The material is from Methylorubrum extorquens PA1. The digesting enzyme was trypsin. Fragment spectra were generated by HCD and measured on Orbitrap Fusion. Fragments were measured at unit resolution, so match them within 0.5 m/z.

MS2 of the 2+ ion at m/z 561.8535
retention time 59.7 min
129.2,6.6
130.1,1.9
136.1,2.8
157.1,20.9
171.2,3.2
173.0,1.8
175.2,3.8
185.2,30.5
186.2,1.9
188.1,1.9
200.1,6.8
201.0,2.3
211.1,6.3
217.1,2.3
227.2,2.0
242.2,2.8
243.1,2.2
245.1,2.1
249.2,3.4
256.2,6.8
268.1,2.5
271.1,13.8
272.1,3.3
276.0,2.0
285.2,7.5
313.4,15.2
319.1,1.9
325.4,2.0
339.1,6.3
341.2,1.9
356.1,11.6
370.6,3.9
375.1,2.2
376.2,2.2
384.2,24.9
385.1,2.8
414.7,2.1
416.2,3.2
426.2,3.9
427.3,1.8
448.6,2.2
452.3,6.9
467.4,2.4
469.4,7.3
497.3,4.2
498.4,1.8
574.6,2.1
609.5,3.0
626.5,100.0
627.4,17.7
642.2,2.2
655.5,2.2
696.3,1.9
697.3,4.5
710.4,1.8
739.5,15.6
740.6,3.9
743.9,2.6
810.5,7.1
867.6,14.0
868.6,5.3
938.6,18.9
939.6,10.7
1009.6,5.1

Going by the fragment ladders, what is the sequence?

Converting the precursor at m/z 561.8535 (2+) to neutral mass gives 1121.692 Da.

Series: y; read from: C-terminus; start: water plus a proton (19.018):
y1 175.2: +156.2 = R
y3 416.2: +241.0 = a gap that fits K/Q + L/I (order open)
y5 626.5: +210.3 = a gap that fits L/I + P (order open)
y6 739.5: +113.0 = L/I
y7 810.5: +71.0 = A
y8 867.6: +57.1 = G
y9 938.6: +71.0 = A
y10 1009.6: +71.0 = A
MH+ minus the last y ion: 113.1 = L/I

b series, N-terminal end first, starting from the mass of a proton (1.007):
b2 185.2: +184.2 = a gap that fits A + L/I, or P + S (order open)
b3 256.2: +71.0 = A
b4 313.4: +57.2 = G
b5 384.2: +70.8 = A
b6 497.3: +113.1 = L/I

Result: LAAGAL<gap 210.3><gap 241.0>R, incomplete where a mass is shown. L is written for L/I.

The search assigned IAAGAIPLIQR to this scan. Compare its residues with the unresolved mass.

The gap of 210.3 is PL, calculated 210.137.
The gap of 241.0 is IQ, calculated 241.143.
Whole peptide: calculated 1121.692 Da, measured 1121.692.

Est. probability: 0.99
Peak annotations:
y5: 626.5
b2: 185.2
b5: 384.2
y1-H2O or a2: 157.1
y9: 938.6
y5+i: 627.4
y6: 739.5
b4: 313.4
y8: 867.6
y9+i: 939.6
y7: 810.5
b3: 256.2
y8+i: 868.6
y10: 1009.6
b6: 497.3
y6+i: 740.6
y1: 175.2
y3: 416.2
b5+i: 385.1
b6+i: 498.4